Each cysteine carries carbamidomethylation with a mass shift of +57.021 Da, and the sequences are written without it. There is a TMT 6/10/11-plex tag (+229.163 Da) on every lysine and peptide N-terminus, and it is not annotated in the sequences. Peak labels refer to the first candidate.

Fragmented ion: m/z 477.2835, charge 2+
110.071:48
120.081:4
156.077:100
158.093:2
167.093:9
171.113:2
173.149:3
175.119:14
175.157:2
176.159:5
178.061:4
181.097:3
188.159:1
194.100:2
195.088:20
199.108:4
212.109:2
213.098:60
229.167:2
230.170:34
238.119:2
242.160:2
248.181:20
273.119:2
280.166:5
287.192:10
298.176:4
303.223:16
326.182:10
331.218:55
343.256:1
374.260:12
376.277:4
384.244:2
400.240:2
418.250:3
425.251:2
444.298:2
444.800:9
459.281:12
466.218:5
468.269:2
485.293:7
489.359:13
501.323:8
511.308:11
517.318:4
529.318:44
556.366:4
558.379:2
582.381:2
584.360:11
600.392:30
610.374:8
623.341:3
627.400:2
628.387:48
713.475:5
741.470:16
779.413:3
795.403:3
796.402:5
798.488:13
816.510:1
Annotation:
mz,ion
156.077,y1
213.098,y2
326.182,y3
425.251,y4
331.218,b1
529.318,b3
628.387,b4
741.470,b5
798.488,b6
195.088,y2-H2O
511.308,b3-H2O
610.374,b4-H2O
303.223,a1
501.323,a3
600.392,a4
713.475,a5
171.113,LG internal
181.097,PT-H2O internal
199.108,PT internal
280.166,PTV-H2O internal
298.176,PTV internal
110.071,Imm-H
230.170,whole tag
Top hit: TPTVLGH (95%)
Chemical formula: C40[13C]4H73N10[15N]O12
Precursor error: -2.1 ppm
Explained intensity: 73%
Bonds covered: 5 of 6
Termini: one end was not made by the enzyme
Residues the ladder does not order: P2-T3

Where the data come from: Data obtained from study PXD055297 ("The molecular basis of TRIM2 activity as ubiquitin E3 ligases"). Species listed for the study: Homo sapiens and Mus musculus. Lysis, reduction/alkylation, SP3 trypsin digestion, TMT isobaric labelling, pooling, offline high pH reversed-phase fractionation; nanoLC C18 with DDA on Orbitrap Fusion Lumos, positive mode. Sample details: method: TMT isobaric labelling, high pH reversed-phase fractionation, nanoLC-MS/MS DDA; fraction: fraction 10. Digestion of the proteins employed trypsin. Precursor fragmentation: HCD.